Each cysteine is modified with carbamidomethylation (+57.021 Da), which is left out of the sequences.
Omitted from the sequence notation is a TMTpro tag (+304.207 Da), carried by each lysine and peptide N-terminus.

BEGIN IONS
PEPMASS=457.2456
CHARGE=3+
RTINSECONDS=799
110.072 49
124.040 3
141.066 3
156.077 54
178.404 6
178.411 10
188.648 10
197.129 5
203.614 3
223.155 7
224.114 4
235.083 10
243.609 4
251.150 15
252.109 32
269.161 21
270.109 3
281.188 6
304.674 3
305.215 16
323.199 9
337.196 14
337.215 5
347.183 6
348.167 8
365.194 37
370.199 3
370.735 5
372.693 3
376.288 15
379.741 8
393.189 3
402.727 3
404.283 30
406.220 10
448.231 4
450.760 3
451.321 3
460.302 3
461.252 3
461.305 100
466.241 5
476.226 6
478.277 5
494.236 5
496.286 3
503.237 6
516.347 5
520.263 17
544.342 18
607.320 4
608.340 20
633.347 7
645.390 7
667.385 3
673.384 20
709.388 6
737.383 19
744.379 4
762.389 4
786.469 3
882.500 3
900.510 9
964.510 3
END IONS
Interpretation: VGM[Oxidation]EINHLH
Match confidence: 0.99
Mods: oxidation on M3
Calculated mass: 1368.7145 Da
Precursor error: +0.4 ppm
Cleavages seen: 8 of 8
Protein match: SEC23-interacting protein (SEC23IP, Q9Y6Y8)
Neutral mass: 1368.715 Da
Termini: one end was not made by the enzyme
Peak labels: imm. H (110.072), y1 (156.077), y3++ (203.614), internal NH-CO (224.114), y2-H2O (251.150), internal NH (252.109), y2 (269.161), cleaved tag (305.215), internal INH (365.194), y6-H2O++ (372.693), a1 (376.288), b1 (404.283), y3 (406.220), b2 (461.305), internal INHL (478.277), internal EINH (494.236), y4-NH3 (503.237), y4 (520.263), b3-CH4SO (544.342), b3 (608.340), y5 (633.347), b4-CH4SO (673.384), a4 (709.388), b4 (737.383), y6-H2O (744.379), y6 (762.389), b5-CH4SO (786.469), b6-CH4SO (900.510), b6 (964.510)

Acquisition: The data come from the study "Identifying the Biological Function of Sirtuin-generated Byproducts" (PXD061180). Species sampled: Homo sapiens. Experimental condition: strain: HCT116; material: cell lysate; extract: soluble fraction after 48-58 °C heat gradient; multiplexed treatments: water control, O-acetyl-ADP-ribose, ADP-ribose, nicotinamide, NAD, AMP (1 mM each). Cleavage enzyme: trypsin. Data were collected with HCD fragmentation on Orbitrap Fusion Lumos.